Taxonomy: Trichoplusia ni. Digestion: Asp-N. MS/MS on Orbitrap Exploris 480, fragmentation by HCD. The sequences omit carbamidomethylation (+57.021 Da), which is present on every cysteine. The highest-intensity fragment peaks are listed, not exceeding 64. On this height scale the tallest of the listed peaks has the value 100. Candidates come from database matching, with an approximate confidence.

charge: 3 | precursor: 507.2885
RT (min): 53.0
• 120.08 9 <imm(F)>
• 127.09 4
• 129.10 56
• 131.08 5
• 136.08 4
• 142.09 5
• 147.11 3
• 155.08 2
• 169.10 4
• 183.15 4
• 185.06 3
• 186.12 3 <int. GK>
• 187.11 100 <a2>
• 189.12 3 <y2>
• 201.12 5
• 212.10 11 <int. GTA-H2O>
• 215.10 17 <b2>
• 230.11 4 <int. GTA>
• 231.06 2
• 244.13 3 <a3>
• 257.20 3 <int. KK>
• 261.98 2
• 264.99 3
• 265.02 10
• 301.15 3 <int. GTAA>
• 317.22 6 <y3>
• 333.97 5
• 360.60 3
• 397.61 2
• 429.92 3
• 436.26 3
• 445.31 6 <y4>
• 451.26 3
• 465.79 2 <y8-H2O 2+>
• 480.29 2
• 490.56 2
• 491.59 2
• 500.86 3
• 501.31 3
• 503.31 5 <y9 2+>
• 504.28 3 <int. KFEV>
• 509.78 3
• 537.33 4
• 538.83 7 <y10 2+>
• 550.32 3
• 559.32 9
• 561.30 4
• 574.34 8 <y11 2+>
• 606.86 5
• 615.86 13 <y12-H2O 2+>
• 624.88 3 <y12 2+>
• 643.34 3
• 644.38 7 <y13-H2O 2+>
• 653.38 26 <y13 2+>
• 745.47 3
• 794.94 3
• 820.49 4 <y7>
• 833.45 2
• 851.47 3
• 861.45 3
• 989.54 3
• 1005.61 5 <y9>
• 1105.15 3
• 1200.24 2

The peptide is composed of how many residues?
Its length is 15 residues.

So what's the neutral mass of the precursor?
The value is 1518.844 Da, the product of (m/z − 1.00728) and 3.

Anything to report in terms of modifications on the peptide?
No, there is none to report.

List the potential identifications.
DVGTAAGKFEVKKIG
Certainty: 0.99

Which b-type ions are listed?
b2.

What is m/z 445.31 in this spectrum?
For m/z 445.31, the assignment is y4: the last 4 residues (KKIG), charge 1+.